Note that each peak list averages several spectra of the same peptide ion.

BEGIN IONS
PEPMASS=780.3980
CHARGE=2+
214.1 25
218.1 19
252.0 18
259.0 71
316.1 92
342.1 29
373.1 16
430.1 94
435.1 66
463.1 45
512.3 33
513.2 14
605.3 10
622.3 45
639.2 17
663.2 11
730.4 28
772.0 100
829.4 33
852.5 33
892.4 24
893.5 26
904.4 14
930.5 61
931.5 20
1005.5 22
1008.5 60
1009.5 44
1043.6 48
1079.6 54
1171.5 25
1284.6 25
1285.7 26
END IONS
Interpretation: EM(ox)GFAGVNVQPLPGK (90%)
Modifications: oxidation on M2
Monoisotopic mass: 1558.7814 Da
Share of listed intensity explained: 34%
Backbone bonds with an ion: 4 of 14
Residues the ladder does not order: E1-F4, G6-V7, N8-V9, Q10-K15
Peak annotations: b2-H2O at 259.0, b3-H2O at 316.1, b4-H2O at 463.1, y6 at 639.2, y8 at 852.5, b9-NH3 at 904.4, y10 at 1008.5, y10 isotope at 1009.5, y11 at 1079.6

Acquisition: Organism of origin: Zea mays. The data were collected using HCD fragmentation. Low-resolution MS/MS; allow 0.5 m/z on fragment masses.